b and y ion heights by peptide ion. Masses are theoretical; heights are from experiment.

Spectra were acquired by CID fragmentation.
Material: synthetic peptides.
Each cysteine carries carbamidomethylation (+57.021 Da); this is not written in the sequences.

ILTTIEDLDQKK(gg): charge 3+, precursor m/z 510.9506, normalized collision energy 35
> 227.1754(80) = b(2)
> 259.1583(10) = y(3)++
> 316.6718(20) = y(4)++
> 373.2138(40) = y(5)++
> 389.2507(10) = y(2)
> 429.2708(30) = b(4)
> 430.7272(20) = y(6)++
> 517.3093(20) = y(3)
> 551.7906(30) = y(8)++
> 602.3144(50) = y(9)++
> 632.3362(50) = y(4)
> 652.8383(1000) = y(10)++
> 709.3803(80) = y(11)++
> 786.4244(10) = b(7)

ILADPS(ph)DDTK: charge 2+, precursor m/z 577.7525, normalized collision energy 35
> 227.1754(430) = b(2)
> 248.1605(100) = y(2)
> 298.2125(110) = b(3)
> 323.1100(30) = y(5)++
> 363.1874(30) = y(3)
> 371.6364(40) = y(6)++
> 413.2395(550) = b(4)
> 429.1498(10) = y(7)++
> 464.6684(90) = y(8)++
> 478.2144(100) = y(4)
> 510.2922(40) = b(5)
> 521.2104(100) = y(9)++
> 645.2127(110) = y(5)
> 677.2906(50) = b(6)
> 742.2655(460) = y(6)
> 792.3175(20) = b(7)
> 857.2924(170) = y(7)
> 907.3445(80) = b(8)
> 928.3295(1000) = y(8)
> 1008.3922(50) = b(9)
> 1041.4136(50) = y(9)

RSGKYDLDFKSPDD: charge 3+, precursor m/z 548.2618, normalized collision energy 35
> 244.1404(50) = b(2)
> 249.0717(75) = y(2)
> 296.6637(100) = b(5)++
> 301.1619(75) = b(3)
> 346.1245(550) = y(3)
> 354.6636(1000) = y(6)++
> 410.7192(550) = b(7)++
> 412.1771(200) = y(7)++
> 429.2568(400) = b(4)
> 433.1565(350) = y(4)
> 468.2327(675) = b(8)++
> 468.7191(700) = y(8)++
> 526.2325(200) = y(9)++
> 561.2515(225) = y(5)
> 592.3202(175) = b(5)
> 605.8144(926) = b(10)++
> 607.7642(25) = y(10)++
> 649.3304(475) = b(11)++
> 697.8568(100) = b(12)++
> 700.3224(50) = y(12)++
> 707.3471(350) = b(6)
> 708.3199(950) = y(6)
> 743.8384(25) = y(13)++
> 755.3702(500) = b(13)++
> 820.4312(50) = b(7)
> 823.3469(725) = y(7)
> 935.4581(125) = b(8)
> 936.4309(325) = y(8)
> 1051.4579(50) = y(9)
> 1082.5265(125) = b(9)

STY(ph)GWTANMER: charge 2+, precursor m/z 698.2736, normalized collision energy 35
> 304.1616(80) = y(2)
> 432.1166(90) = b(3)
> 435.2020(160) = y(3)
> 454.2082(20) = y(7)++
> 489.1381(110) = b(4)
> 549.2449(420) = y(4)
> 604.2337(240) = y(9)++
> 620.2820(460) = y(5)
> 654.7576(390) = y(10)++
> 675.2174(280) = b(5)
> 721.3298(1000) = y(6)
> 776.2651(130) = b(6)
> 847.3022(70) = b(7)
> 907.4091(200) = y(7)
> 961.3452(50) = b(8)
> 964.4305(420) = y(8)
> 1092.3856(60) = b(9)
> 1207.4602(180) = y(9)
> 1221.4282(60) = b(10)

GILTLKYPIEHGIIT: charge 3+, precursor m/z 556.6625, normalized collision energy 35
> 171.1128(10) = b(2)
> 233.1496(50) = y(2)
> 284.1969(20) = b(3)
> 385.2445(20) = b(4)
> 440.2504(30) = y(8)++
> 443.7735(10) = b(8)++
> 498.3286(20) = b(5)
> 500.3155(80) = b(9)++
> 521.7820(20) = y(9)++
> 540.3140(20) = y(5)
> 585.8295(30) = y(10)++
> 633.3663(30) = b(11)++
> 642.3715(70) = y(11)++
> 669.3566(10) = y(6)
> 692.8954(190) = y(12)++
> 718.4190(470) = b(13)++
> 749.4374(410) = y(13)++
> 774.9611(1000) = b(14)++
> 789.4869(10) = b(7)

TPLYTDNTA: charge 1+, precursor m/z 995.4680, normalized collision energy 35
> 312.1918(90) = b(3)
> 475.2551(520) = b(4)
> 521.2202(110) = y(5)
> 576.3028(280) = b(5)
> 684.2835(510) = y(6)
> 691.3297(1000) = b(6)
> 797.3676(140) = y(7)
> 805.3727(720) = b(7)
> 894.4203(140) = y(8)
> 906.4203(990) = b(8)